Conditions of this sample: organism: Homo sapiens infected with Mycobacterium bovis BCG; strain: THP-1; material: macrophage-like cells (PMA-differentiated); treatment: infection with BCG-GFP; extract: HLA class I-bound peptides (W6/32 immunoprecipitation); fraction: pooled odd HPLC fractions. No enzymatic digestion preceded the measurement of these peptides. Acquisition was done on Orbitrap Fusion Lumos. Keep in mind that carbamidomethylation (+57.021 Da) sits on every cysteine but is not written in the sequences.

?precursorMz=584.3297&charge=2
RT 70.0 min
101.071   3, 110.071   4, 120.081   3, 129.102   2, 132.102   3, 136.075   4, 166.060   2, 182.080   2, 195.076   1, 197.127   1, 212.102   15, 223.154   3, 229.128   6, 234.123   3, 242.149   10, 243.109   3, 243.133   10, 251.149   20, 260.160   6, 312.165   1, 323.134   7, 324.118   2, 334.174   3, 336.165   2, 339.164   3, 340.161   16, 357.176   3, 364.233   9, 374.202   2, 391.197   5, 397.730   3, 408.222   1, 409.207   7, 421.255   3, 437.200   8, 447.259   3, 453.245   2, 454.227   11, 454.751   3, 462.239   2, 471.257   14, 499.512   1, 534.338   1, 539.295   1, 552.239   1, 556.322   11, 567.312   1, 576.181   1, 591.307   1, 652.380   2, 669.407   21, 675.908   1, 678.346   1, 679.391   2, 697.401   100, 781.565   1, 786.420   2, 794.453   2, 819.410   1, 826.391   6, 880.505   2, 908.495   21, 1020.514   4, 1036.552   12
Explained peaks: y1 +L 132.102 | y2 +Q 260.160 | y3 +N 374.202 | y4 +P 471.257 | b2 +LH 251.149 | b3 +L 364.233 | b4 +G 421.255 | b6 +YL 697.401 | b7 +P 794.453 | b7++ 397.730 | b8 +N 908.495 | b8++ 454.751 | b9 +Q 1036.552 | y2-H2O 242.149 | y2-NH3 243.133 | y3-NH3 357.176 | y4-H2O 453.245 | y4-NH3 454.227 | y5-NH3 567.312 | b6-H2O 679.391 | a2 223.154 | a6 669.407 | a8 880.505 | internal PN 212.102 | internal NQ 243.109 | internal LGY 334.174 | internal PNQ 340.161 | internal LGYL 447.259 | imm. Q 101.071 | imm. H 110.071 | imm. Y 136.075
Call: LHLGYLPNQL, probability 99%
Chemical formula: C55H86N14O14
Error: +0.0 ppm
Matched intensity: 77%
Bond coverage: 7 of 9
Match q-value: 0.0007
Order not shown by the fragments: L1-H2, Y5-L6